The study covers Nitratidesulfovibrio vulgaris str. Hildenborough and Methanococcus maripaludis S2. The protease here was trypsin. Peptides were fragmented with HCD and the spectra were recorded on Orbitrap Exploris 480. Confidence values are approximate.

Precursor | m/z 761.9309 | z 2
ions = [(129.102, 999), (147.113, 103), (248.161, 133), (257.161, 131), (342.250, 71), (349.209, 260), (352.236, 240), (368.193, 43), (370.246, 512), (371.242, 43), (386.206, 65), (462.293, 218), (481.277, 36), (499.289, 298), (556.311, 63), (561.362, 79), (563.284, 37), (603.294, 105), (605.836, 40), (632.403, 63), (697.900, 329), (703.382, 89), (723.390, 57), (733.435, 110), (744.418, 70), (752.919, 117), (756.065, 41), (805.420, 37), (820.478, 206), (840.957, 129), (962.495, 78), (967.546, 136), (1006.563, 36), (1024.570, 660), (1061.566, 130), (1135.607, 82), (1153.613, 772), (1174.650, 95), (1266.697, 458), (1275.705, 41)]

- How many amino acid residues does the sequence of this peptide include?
  15 residues.

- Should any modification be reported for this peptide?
  No.

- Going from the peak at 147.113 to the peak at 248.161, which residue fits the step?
  Taking the difference yields 101.048, in agreement with threonine (T), residue mass 101.048.

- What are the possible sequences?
  GAKLEGFSTAVITTK
Assignment confidence: almost certain, 99%

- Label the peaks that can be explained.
  - 129.10: y1-H2O
- 1153.61: y11
- 1024.57: y10
- 370.25: b4
- 1266.70: y12
- 697.90: y13 2+
- 499.29: b5
- 349.21: y3
- 352.24: b4-H2O
- 462.29: y4
- 820.48: y8
- 967.55: y9
- 248.16: y2
- 257.16: b3
- 1061.57: b11
- 752.92: precursor-H2O 2+
- 147.11: y1
- 1174.65: b12
- 703.38: b7
- 1135.61: y11-H2O
- 561.36: y5
- 962.50: b10
- 342.25: a4
- 632.40: y6
- 556.31: b6
- 1275.71: b13
- 1006.56: y10-H2O
- 481.28: b5-H2O

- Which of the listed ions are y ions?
  y1, y2, y3, y4, y5, y6, y8, y9, y10, y11, y12 and y13.

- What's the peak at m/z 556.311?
  It is b6 at m/z 556.311: the first 6 residues (GAKLEG), charge 1+.